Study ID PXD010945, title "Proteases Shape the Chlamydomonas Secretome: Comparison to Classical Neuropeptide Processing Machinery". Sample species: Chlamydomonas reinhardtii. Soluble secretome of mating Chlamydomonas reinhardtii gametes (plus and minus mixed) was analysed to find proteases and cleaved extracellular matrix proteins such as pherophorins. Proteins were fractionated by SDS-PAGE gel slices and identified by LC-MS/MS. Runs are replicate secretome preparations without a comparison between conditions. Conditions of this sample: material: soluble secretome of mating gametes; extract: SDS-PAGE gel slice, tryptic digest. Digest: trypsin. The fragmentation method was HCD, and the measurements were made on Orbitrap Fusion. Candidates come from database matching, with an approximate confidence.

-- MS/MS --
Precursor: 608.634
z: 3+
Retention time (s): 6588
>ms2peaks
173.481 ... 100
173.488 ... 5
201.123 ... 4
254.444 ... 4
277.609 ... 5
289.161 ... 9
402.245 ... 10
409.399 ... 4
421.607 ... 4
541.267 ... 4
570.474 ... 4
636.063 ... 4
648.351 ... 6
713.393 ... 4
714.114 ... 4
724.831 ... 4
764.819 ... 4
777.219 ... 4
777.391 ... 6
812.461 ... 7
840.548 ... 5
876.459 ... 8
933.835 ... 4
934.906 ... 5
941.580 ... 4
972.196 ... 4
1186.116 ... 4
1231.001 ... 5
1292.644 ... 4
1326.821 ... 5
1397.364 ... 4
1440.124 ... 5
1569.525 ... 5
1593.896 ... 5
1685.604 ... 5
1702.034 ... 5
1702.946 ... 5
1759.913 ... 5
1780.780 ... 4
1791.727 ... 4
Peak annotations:
* 289.16 = y3 +GGR
* 402.25 = y4 +L
* 648.35 = y6 +M(ox)V
* 777.39 = y7 +E
* 876.46 = y8 +V
* 201.12 = b2 +VT
* 713.39 = y7-CH4SO
* 812.46 = y8-CH4SO
First choice: VTDAATM(ox)EIVEM(ox)VLGGR, 0.90
Mods: oxidation on M7 and oxidation on M12
Chemical formula: C75H130N20O28S2
Theoretical neutral mass: 1822.8805 Da
Share of listed intensity explained: 19%
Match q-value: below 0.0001
Organism: Chlamydomonas reinhardtii
Neutral mass: 1822.880 Da
Order not shown by the fragments: V1-T2, D3-I9, M12-V13, G15-R17